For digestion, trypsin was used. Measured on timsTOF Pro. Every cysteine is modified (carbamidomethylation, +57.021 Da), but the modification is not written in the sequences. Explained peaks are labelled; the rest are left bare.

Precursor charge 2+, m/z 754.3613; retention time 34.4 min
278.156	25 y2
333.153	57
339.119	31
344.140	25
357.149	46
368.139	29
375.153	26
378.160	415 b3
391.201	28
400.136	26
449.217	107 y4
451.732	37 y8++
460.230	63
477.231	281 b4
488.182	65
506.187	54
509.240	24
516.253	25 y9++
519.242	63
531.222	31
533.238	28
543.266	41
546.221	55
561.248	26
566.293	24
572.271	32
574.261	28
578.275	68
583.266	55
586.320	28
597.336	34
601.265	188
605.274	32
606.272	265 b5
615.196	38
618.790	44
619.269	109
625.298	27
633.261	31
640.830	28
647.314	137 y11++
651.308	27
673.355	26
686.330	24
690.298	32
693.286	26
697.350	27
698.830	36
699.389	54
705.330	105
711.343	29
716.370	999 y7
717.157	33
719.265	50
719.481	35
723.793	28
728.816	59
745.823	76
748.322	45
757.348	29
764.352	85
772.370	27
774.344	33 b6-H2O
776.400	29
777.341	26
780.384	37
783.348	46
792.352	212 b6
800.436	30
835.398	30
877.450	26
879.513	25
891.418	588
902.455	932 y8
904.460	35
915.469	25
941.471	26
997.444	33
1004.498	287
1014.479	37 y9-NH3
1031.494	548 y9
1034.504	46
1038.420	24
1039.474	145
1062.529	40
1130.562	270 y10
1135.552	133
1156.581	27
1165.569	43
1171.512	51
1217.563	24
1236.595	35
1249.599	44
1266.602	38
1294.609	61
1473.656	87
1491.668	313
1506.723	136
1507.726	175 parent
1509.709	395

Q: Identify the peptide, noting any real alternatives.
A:
#1 DVYVEWPVAGNMK	99%
Likely also present: DGTTMLWDLNESK [z=2] - 506.19 (b5); 619.27 (b6); 891.42 (y7); 1004.50 (y8); 1236.60 (y10)